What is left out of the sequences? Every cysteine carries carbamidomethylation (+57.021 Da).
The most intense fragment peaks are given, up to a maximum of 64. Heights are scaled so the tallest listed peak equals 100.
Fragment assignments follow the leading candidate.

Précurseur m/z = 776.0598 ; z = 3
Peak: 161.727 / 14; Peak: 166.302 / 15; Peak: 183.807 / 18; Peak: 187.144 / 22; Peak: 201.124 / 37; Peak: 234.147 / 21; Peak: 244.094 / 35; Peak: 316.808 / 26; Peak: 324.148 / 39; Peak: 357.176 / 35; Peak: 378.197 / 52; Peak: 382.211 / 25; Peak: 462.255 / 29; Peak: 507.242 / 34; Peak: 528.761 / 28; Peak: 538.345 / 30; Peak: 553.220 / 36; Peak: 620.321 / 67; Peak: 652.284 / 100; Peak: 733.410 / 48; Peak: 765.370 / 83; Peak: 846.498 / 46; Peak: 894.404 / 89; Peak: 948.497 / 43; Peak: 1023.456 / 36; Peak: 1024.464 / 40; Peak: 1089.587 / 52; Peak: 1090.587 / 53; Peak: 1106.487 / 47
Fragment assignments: {"652.284": "b5", "894.404": "b7", "765.370": "b6", "620.321": "y6", "1090.587": "y10+i", "378.197": "y4", "1089.587": "y10", "733.410": "y7", "1106.487": "b9-H2O", "846.498": "y8", "1024.464": "b8+i", "324.148": "b2", "553.220": "b4", "1023.456": "b8", "357.176": "int. IDQ", "244.094": "int. DQ", "507.242": "y5", "234.147": "y2"}
Possible peptides:
- HWNDVIEETIDQLLLESGSK [0.99]
Modifications: none; Theoretical neutral mass: 2325.1489 Da; Precursor mass error: +3.7 ppm; Explained intensity: 76%; Bond coverage: 13 of 19; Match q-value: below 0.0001; Observed mass: 2325.158 Da

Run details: Protease for the digest: trypsin. These are HCD spectra.